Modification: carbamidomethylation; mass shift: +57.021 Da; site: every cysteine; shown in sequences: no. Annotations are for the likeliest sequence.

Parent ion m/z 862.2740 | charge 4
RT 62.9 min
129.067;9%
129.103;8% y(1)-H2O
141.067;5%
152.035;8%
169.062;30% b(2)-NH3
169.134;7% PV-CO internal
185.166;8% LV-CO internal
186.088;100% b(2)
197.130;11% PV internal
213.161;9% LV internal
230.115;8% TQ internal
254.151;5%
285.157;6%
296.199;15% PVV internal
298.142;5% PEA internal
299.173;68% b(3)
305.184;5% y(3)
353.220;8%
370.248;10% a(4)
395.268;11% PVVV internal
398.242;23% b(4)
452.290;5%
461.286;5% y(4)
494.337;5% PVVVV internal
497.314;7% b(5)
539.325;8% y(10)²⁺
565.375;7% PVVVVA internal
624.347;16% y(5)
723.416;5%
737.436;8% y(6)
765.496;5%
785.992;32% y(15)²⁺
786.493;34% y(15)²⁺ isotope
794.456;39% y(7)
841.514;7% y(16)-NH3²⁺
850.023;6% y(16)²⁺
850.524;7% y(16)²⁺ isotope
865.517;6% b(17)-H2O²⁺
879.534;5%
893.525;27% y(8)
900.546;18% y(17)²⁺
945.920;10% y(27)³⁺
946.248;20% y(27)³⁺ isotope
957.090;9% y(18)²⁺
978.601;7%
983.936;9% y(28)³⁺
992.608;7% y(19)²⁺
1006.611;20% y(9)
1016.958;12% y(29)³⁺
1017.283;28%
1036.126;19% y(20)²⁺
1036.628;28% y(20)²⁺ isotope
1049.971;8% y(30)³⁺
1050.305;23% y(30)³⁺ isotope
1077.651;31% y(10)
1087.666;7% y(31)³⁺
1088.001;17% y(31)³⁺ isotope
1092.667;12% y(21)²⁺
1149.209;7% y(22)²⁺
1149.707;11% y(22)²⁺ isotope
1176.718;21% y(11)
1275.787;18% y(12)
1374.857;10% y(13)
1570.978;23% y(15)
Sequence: GQLVVNPEALKILSAITQPVVVVAIVGLYRTGK - 0.99
Modified residues: none; Formula: C159H273N41O43; Error: +6.8 ppm; Explained intensity: 90%; Bonds covered: 24 of 32; Protein's organism: Homo sapiens

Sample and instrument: Organism of origin: Homo sapiens. The enzyme used for digestion was trypsin. Fragmentation was carried out by HCD.